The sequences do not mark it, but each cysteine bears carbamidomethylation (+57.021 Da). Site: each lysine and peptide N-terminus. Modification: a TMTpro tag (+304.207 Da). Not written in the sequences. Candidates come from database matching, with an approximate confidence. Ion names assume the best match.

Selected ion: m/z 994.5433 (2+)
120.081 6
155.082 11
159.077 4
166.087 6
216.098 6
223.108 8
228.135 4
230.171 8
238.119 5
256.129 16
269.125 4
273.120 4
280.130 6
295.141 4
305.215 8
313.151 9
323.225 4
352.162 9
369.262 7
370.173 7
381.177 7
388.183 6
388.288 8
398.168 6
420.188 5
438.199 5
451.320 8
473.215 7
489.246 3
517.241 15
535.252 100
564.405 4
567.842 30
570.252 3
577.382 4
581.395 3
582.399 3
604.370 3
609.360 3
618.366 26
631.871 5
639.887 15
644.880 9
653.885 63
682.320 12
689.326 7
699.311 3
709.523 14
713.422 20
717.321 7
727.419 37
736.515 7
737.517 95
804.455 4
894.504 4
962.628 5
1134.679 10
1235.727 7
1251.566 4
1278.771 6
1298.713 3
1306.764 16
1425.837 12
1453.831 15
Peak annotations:
mz,ion
166.09,y1 +F
223.11,y2 +G
280.13,y3 +G
381.18,y4 +T
438.20,y5 +G
535.25,y6 +P
682.32,y7 +F
1251.57,y14
737.52,b1 +K
962.63,b4 +PGA
1134.68,b6 +GD
1235.73,b7 +T
618.37,b7^2
1306.76,b8 +A
653.89,b8^2
1453.83,b9 +F
727.42,b9^2
804.46,b11^2 +PG
420.19,y5-18
517.24,y6-18
609.36,b7-18^2
644.88,b8-18^2
709.52,a1
1278.77,a8
1425.84,a9
155.08,internal PG
159.08,internal GT
216.10,internal GTG
238.12,internal PGT-18
256.13,internal PGT
273.12,internal GTGG
313.15,internal PGTG
370.17,internal PGTGG
398.17,internal PGAGD
120.08,imm(F)
305.22,cleaved tag
Candidates, best first: {"KPGAGDTAFPGTGGF": "99%"}
Modifications: only the fixed ones; Elemental formula: C78[13C]14H140N18[15N]4O26; Error: +3.0 ppm; Share of listed intensity explained: 75%; Specificity: one end was not made by the enzyme; Order not fixed by the main ion series: P2-A4, G5-D6

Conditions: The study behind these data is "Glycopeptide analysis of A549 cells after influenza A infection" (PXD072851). Recorded for this sample: organism: Homo sapiens; influenza A virus; strain: A549; material: cells; fraction: F13. For digestion, trypsin was used. Fragmentation | HCD.